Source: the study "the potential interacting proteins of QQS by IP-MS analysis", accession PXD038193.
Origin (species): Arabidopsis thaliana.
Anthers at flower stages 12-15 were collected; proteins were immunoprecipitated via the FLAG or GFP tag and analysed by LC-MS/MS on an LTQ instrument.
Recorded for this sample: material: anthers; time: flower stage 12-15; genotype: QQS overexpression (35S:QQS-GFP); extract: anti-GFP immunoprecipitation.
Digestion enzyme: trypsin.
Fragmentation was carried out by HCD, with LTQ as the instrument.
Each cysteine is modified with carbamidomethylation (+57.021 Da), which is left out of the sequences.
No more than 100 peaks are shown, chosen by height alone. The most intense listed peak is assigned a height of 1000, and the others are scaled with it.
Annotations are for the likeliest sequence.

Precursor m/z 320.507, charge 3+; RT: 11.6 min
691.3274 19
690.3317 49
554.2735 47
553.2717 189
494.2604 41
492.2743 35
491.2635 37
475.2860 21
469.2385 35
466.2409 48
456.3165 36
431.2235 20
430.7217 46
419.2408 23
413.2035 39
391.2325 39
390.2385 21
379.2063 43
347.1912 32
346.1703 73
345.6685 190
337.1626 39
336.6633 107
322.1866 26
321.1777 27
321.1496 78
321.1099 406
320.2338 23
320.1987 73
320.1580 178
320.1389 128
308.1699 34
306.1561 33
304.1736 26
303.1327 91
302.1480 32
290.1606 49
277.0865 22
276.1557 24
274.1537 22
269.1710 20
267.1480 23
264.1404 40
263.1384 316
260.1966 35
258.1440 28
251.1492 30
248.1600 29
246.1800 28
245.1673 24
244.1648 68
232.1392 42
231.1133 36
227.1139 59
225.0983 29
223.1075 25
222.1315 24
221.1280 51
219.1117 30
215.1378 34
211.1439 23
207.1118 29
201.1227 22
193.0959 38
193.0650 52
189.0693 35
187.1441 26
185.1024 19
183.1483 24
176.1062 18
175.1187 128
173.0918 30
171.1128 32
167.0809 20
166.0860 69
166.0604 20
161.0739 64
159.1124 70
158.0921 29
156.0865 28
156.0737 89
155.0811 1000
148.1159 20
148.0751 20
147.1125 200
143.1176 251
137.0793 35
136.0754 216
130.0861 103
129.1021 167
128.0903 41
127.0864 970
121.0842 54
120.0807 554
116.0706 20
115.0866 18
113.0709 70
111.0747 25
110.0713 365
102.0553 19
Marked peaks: 175.1187 y1 +R, 322.1866 y2 +F, 379.2063 y3 +G, 466.2409 y4 +S, 553.2717 y5 +S, 690.3317 y6 +H, 345.6685 y6^2, 430.7217 y8^2 +GI, 158.0921 y1-NH3, 304.1736 y2-H2O, 336.6633 y6-H2O^2, 129.1021 a2, 308.1699 internal-GIH, 110.0713 immonium H, 120.0807 immonium F, 111.0747 immonium H+i, 121.0842 immonium F+i, 337.1626 y6-H2O^2+i, 346.1703 y6^2+i, 431.2235 y8^2+i, 554.2735 y5+i
Assignment: VGIHSSGFR (98%)
Modified residues: none; Elemental formula: C42H66N14O12; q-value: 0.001; Observed mass: 958.499 Da; Peptide ends: one end was not made by the enzyme; Order taken from the database: G2-I3